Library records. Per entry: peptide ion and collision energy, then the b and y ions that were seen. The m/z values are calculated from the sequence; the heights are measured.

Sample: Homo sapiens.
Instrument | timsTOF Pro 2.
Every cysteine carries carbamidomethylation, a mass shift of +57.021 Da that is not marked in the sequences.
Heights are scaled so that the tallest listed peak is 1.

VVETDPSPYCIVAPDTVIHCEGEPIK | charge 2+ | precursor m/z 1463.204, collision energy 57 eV
544.261 <0.42> b5
672.356 <0.73> y6
728.346 <0.57> b7
832.387 <0.38> y7
969.446 <0.67> y8
988.462 <0.25> b9
1082.530 <0.18> y9
1282.646 <0.33> y11
1431.682 <0.23> b13
1494.726 <0.30> y13
1565.763 <1.00> y14

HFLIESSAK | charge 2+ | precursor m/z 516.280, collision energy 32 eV
218.150 <0.69> y2
285.135 <0.84> b2
305.182 <0.67> y3
392.214 <0.75> y4
398.219 <0.97> b3
511.303 <1.00> b4
521.257 <0.46> y5
634.341 <0.45> y6
640.345 <0.78> b5
747.425 <0.45> y7
894.493 <0.77> y8

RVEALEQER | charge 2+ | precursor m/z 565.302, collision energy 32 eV
304.162 <0.83> y2
385.219 <0.88> b3
432.220 <0.59> y3
569.341 <0.74> b5
698.383 <1.00> b6
745.384 <0.91> y6
874.427 <0.35> y7
955.484 <0.51> b8
973.495 <0.60> y8

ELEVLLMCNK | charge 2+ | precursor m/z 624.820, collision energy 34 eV
243.134 <0.10> b2
261.156 <0.20> y2
372.177 <0.59> b3
421.186 <0.40> y3
471.245 <0.12> b4
552.227 <0.43> y4
584.329 <0.14> b5
665.311 <1.00> y5
697.413 <0.08> b6
778.395 <0.91> y6
877.463 <0.44> y7
988.484 <0.07> b8
1006.506 <0.35> y8
1119.590 <0.11> y9

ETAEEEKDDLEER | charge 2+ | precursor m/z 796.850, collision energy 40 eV
302.135 <0.37> b3
304.162 <0.29> y2
431.177 <0.93> b4
433.204 <0.23> y3
546.288 <0.48> y4
560.220 <0.42> b5
661.315 <0.38> y5
689.262 <0.17> b6
776.342 <0.74> y6
817.357 <0.18> b7
904.437 <1.00> y7
932.384 <0.33> b8
1033.480 <0.24> y8
1047.411 <0.27> b9
1162.522 <0.38> y9
1289.538 <0.16> b11
1291.565 <0.21> y10
1362.602 <0.19> y11
1418.581 <0.30> b12

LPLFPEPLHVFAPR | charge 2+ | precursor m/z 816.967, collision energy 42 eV
211.144 <0.62> b2
324.228 <0.19> b3
343.209 <0.78> y3
471.297 <0.81> b4
490.277 <1.00> y4
589.346 <0.53> y5
697.392 <0.42> b6
726.405 <0.45> y6
839.489 <0.05> y7
936.541 <0.37> y8
1065.584 <0.47> y9
1162.637 <0.84> y10
1422.789 <0.42> y12

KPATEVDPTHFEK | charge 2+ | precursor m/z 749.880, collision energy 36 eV
398.240 <0.83> b4
423.224 <0.76> y3
560.283 <1.00> y4
741.378 <0.71> b7
758.383 <0.79> y6
939.478 <0.46> b9
972.479 <0.80> y8
1202.569 <0.57> y10
1223.605 <0.26> b11
1370.659 <0.64> y12

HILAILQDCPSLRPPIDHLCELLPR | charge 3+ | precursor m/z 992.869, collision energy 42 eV
251.150 <0.89> b2
364.234 <0.73> b3
435.271 <0.96> b4
548.355 <0.40> b5
661.440 <0.41> b6
730.390 <0.62> y12^2+
759.417 <1.00> b13^2+
789.498 <0.36> b7
904.525 <0.31> b8
970.525 <0.45> b17^2+
1037.040 <0.25> y17^2+
1037.556 <0.11> y8
1064.556 <0.14> b9
1094.554 <0.41> y18^2+
1095.596 <0.34> b19^2+
1158.583 <0.35> y19^2+
1215.125 <0.19> y20^2+
1240.133 <0.47> b21^2+
1271.667 <0.47> y21^2+
1307.186 <0.46> y22^2+
1363.728 <0.44> y23^2+
1459.773 <0.34> y12